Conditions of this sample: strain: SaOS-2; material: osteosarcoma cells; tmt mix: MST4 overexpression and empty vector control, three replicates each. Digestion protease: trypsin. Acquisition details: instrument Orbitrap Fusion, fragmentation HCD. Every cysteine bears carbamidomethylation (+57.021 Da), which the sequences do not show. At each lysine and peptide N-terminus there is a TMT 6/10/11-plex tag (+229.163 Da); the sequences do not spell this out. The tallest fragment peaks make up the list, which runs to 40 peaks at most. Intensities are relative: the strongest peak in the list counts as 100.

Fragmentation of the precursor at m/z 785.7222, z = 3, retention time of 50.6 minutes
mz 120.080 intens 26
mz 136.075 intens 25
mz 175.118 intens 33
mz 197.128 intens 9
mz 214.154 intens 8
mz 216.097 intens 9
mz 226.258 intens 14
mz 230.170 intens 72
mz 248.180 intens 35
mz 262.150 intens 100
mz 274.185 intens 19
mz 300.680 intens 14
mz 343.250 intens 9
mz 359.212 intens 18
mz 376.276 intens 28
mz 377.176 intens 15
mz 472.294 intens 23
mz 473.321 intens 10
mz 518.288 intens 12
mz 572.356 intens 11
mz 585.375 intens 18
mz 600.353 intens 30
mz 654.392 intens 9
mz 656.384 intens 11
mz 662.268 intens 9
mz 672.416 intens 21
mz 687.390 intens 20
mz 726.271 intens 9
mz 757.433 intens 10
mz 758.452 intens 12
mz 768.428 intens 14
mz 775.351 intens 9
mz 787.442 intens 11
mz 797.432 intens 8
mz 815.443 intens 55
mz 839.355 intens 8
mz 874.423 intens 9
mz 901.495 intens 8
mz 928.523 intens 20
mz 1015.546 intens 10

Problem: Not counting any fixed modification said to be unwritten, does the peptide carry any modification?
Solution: Yes, specifically oxidation on M15 and deamidation on N17.

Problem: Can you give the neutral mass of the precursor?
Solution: It is 2354.145 Da, since (m/z − 1.00728) × 3 gives that value.

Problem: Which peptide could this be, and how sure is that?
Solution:
#1 ELQSQISDTSVVLSM(ox)DN(deam)SR (prob. 99%)

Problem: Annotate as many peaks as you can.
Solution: [(175.12, "y1"), (216.10, "int. QS"), (230.17, "cleaved tag"), (262.15, "y2"), (359.21, "b1"), (377.18, "y3"), (472.29, "b2"), (572.36, "a3"), (600.35, "b3"), (662.27, "y6-CH4SO"), (687.39, "b4"), (726.27, "y6"), (775.35, "y7-CH4SO"), (797.43, "b5-H2O"), (815.44, "b5"), (839.36, "y7"), (874.42, "y8-CH4SO"), (928.52, "b6")]

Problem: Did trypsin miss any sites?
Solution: No, none.